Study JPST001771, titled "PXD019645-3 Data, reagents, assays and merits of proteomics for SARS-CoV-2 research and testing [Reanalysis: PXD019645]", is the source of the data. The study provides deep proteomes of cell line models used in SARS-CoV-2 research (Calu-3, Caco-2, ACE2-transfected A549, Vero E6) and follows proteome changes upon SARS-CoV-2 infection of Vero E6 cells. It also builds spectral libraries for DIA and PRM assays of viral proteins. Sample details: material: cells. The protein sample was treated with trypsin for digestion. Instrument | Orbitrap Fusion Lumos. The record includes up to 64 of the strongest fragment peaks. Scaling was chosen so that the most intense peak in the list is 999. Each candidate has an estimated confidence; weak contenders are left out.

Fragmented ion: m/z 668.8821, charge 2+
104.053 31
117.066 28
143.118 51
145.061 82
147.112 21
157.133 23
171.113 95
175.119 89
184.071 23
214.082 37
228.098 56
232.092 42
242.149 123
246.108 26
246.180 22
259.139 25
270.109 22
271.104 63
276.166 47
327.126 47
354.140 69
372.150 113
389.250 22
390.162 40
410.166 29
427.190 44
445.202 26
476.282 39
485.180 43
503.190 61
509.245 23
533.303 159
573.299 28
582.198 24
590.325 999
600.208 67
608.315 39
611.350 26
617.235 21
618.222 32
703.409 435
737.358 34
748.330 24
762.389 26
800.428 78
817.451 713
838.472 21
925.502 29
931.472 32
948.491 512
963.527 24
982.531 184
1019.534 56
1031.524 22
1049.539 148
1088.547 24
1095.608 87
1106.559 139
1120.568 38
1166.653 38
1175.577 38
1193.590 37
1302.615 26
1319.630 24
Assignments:
y1 +K 147.112
y2 +V 246.180
y5 +HVE 611.350
y7 +NL 838.472
y8 +S 925.502
y9 +G 982.531
y10 +L 1095.608
y11 +A 1166.653
b2 +VA 171.113
b3 +A 242.149
a2 143.118
Potential peptides:
1) VAALGSNLHVEVK (0.90)
Modified residues: none
Formula: C59H101N17O18
Mass error: -1.0 ppm
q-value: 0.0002
Observed mass: 1335.750 Da
Order not fixed by the main ion series: V1-A2, N7-L8, H9-E11